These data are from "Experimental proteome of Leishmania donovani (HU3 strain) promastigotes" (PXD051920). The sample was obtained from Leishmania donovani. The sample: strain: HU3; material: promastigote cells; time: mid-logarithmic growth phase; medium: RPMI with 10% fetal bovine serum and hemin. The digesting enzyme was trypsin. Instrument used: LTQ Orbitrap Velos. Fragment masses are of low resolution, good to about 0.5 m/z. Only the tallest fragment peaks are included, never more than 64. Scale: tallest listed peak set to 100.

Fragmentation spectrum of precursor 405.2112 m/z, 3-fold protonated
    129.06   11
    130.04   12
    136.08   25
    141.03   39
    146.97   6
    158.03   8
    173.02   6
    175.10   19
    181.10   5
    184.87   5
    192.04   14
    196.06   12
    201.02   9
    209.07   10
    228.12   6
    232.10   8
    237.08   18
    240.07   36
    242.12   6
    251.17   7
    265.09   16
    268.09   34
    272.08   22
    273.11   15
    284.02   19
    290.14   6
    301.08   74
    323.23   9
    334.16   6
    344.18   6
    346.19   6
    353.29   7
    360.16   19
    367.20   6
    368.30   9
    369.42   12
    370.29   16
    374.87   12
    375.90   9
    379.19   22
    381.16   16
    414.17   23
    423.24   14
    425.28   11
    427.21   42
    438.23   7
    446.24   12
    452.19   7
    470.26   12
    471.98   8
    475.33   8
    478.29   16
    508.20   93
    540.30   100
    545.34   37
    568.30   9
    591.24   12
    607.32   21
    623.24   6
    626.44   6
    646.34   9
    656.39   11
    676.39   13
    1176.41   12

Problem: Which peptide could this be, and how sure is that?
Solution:
#1 RDPTHEVFGR, probability 99%

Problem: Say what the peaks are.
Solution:
* 240.07 = y_4(2+) or b_6-H2O(3+)
* 414.17 = y_7-H2O(2+)
* 272.08 = b_2
* 379.19 = y_3
* 607.32 = y_5 or b_5
* 360.16 = b_6-NH3(2+) or b_6-H2O(2+)
* 175.10 = y_1
* 478.29 = y_4
* 423.24 = y_7(2+)
* 470.26 = b_4
* 129.06 = a_1
* 232.10 = y_2
* 471.98 = y_8(2+)
* 158.03 = y_1-NH3
* 452.19 = b_4-H2O
* 353.29 = y_9(3+)